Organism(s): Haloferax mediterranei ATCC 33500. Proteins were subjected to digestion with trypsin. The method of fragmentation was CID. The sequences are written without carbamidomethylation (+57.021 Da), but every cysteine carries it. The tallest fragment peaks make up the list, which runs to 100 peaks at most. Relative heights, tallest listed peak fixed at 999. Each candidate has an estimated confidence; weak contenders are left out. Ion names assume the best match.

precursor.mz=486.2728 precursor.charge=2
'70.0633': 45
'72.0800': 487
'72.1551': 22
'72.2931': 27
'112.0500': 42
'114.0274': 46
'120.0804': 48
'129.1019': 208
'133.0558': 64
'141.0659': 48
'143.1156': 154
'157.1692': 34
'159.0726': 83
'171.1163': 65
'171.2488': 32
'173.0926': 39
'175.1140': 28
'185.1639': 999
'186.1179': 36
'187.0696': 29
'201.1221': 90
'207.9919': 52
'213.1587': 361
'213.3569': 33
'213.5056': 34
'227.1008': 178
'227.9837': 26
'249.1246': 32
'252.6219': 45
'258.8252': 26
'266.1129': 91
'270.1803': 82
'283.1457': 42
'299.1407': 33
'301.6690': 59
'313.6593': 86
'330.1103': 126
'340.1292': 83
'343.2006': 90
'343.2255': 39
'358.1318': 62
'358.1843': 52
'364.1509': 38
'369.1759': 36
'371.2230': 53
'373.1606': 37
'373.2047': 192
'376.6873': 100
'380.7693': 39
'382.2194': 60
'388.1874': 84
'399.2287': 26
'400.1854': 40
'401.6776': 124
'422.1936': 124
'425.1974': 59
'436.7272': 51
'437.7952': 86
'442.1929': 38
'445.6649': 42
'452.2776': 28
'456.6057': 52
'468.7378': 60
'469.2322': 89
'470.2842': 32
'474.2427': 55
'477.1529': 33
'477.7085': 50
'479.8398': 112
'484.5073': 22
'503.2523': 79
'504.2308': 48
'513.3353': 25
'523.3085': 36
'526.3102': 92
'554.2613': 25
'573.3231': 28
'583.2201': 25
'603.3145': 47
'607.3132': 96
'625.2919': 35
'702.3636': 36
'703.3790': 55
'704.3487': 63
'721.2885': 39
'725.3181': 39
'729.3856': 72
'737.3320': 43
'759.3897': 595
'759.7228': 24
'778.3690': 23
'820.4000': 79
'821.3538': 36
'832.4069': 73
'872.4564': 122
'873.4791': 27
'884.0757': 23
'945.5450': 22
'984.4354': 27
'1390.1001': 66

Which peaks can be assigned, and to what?
373.2047 y3 | 573.3231 y5 | 702.3636 y6 | 759.3897 y7 | 872.4564 y8 | 213.1587 b2 | 270.1803 b3 | 399.2287 b4 | 129.1019 y1-H2O | 185.1639 a2 | 70.0633 P immonium | 72.0800 V immonium

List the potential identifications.
VLGEVTPEK
Match confidence: confident, 99%
Competing matches: n/a

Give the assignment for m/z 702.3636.
Ion y6 is the peak at m/z 702.3636: the last 6 residues (EVTPEK), charge 1+.

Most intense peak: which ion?
The identity of the m/z 185.1639 peak is a2: the first 2 residues (VL), charge 1+, minus CO.

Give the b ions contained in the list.
b2, b3 and b4.